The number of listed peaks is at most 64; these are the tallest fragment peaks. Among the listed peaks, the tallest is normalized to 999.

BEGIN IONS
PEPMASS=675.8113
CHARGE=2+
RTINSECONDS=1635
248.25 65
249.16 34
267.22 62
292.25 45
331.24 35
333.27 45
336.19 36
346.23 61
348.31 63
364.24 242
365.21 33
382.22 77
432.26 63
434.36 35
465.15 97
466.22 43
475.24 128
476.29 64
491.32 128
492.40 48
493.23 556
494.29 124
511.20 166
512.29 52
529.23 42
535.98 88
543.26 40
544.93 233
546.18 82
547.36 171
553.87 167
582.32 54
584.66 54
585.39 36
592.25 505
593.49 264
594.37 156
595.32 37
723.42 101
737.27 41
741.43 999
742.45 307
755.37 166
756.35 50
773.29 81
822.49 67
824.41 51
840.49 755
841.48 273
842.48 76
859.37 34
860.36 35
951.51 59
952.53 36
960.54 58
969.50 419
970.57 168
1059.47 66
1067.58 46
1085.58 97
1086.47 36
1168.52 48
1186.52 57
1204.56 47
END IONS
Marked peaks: y2 248.25 | y3 434.36 | y4 491.32 | y6 741.43 | y7 840.49 | y8 969.50 | y9^2 553.87 | b3 382.22 | b4 511.20 | b6 773.29 | b7 860.36 | y6-H2O 723.42 | y7-H2O 822.49 | y8-H2O 951.51 | y9-H2O^2 544.93 | b3-H2O 364.24 | b4-H2O 493.23 | b5-H2O 592.25 | b6-H2O 755.37 | b9-H2O 1085.58 | b10-H2O 1186.52 | a5 582.32 | b3-H2O 13C 365.21 | y4 13C 492.40 | b4-H2O 13C 494.29 | b4 13C 512.29 | y6 13C 742.45 | b6-H2O 13C 756.35 | y7 13C 841.48 | y8 13C 970.57
Candidates, best first:
1. EDHEVYSGK(cm)TK | 75%
2. something unlisted | 25%

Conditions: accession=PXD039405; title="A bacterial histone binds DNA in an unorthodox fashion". Experimental condition: organism: Bdellovibrio bacteriovorus; material: cells; extract: sucrose gradient top fraction (soluble cytosolic proteins); method: LTQ Orbitrap Velos, CID, 120 min stepped gradient. The peptides result from digestion with trypsin. Peptide fragmentation: CID. Fragments were measured at unit resolution, so match them within 0.5 m/z.